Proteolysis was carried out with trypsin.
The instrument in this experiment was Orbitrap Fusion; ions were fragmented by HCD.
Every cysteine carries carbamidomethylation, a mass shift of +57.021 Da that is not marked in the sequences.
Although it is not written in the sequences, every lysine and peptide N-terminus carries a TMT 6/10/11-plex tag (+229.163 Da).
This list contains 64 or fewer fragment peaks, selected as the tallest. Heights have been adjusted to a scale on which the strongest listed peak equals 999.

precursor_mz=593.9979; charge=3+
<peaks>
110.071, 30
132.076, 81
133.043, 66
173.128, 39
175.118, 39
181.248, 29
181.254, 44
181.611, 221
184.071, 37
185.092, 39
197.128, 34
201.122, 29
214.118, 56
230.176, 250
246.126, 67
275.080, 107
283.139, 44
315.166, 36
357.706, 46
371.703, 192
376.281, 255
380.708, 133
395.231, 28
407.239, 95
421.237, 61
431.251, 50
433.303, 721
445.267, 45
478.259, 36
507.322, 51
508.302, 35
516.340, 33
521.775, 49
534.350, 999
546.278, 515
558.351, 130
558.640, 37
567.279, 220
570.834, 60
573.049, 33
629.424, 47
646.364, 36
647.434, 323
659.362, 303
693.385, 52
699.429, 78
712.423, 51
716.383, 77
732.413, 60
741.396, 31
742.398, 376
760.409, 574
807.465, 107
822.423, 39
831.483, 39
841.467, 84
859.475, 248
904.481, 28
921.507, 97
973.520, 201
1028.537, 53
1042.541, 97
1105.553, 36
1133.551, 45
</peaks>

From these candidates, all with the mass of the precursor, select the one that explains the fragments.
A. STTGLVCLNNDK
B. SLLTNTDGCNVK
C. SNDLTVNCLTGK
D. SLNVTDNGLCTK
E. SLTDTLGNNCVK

Answer: C

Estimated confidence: 99%
Fragment ions: 133.04: imm C(cam), 376.28: y1, 395.23: y5-H2O^2+, 431.25: b2, 433.30: y2, 516.34: y3-H2O, 534.35: y3, 546.28: b3, 629.42: y4-H2O, 647.43: y4, 659.36: b4, 732.41: a5, 742.40: b5-H2O, 760.41: b5, 807.47: y5, 831.48: a6, 841.47: b6-H2O, 859.48: b6, 904.48: y6-NH3, 921.51: y6, 973.52: b7, 1105.55: a8, 1133.55: b8